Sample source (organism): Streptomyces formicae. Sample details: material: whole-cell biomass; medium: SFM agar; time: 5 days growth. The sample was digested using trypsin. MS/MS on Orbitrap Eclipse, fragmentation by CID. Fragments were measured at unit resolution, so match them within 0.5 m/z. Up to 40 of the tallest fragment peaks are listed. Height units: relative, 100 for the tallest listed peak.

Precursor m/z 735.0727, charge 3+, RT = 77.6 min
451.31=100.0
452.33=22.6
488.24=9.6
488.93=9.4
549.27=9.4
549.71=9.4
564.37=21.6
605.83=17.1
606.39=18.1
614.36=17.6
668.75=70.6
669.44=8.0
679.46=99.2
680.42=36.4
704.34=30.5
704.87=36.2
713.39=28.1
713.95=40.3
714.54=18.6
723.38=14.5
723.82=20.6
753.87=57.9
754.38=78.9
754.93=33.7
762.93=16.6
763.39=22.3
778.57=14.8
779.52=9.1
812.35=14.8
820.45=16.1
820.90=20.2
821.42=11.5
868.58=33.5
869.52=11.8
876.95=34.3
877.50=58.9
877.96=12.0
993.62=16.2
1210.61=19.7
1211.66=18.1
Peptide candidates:
1. [TMTpro]-ELSYAGDGINTVDLK[TMTpro], probability 0.99
Mods: a TMTpro tag on the N-terminus and a TMTpro tag on K15; Theoretical neutral mass: 2202.2029 Da; Share of listed intensity explained: 57%; From protein: Phosphate-binding protein (KY5_3809, A0A291QBG6); Organism: Streptomyces formicae; Observed mass: 2202.196 Da
Fragment annotation:
451.31: y1
564.37: y2
679.46: y3
778.57: y4
993.62: y6
668.75: y10(2+)
549.27: b8(2+)
1210.61: b9
605.83: b9(2+)
713.39: b11(2+)
763.39: b12(2+)
876.95: b14(2+)
753.87: b12-H2O(2+)
606.39: a3
704.34: y11(2+) or b11-H2O(2+)
452.33: y1 iso1
680.42: y3 iso1
779.52: y4 iso1
1211.66: b9 iso1